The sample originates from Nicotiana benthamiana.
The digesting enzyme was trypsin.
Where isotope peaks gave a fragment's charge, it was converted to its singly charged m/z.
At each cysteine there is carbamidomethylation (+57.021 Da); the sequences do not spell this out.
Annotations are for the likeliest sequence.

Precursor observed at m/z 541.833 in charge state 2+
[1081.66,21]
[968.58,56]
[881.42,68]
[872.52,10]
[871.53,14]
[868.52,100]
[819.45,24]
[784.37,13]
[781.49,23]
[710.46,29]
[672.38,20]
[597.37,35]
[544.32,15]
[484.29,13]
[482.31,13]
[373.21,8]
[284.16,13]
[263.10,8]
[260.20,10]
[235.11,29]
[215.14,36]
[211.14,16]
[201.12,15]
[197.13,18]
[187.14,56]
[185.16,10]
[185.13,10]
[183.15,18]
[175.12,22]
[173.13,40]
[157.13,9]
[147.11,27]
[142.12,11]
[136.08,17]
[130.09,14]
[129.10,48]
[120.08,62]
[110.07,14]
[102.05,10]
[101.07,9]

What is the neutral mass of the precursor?
1081.651 Da, the result of (m/z minus 1.00728) times 2.

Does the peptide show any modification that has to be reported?
No modification to report.

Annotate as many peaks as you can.
- y1, 147.11
- y2, 260.20
- y4, 484.29
- y5, 597.37
- y6, 710.46
- y7, 781.49
- y8, 868.52
- b2, 215.14
- b4, 373.21
- y1-H2O, 129.10
- y1-NH3, 130.09
- b2-H2O, 197.13
- b3-H2O, 284.16
- a2, 187.14
- internal-AI-CO, 157.13
- internal-LS-CO, 173.13
- internal-AI, 185.13
- internal-LS, 201.12
- imm(H), 110.07

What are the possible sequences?
LTSAILSHLK
Assignment confidence: 0.99

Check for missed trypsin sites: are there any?
None present.

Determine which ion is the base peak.
The peak at m/z 868.52 is y8: the last 8 residues (SAILSHLK), charge 1+.

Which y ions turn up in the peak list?
y1, y2, y4, y5, y6, y7 and y8.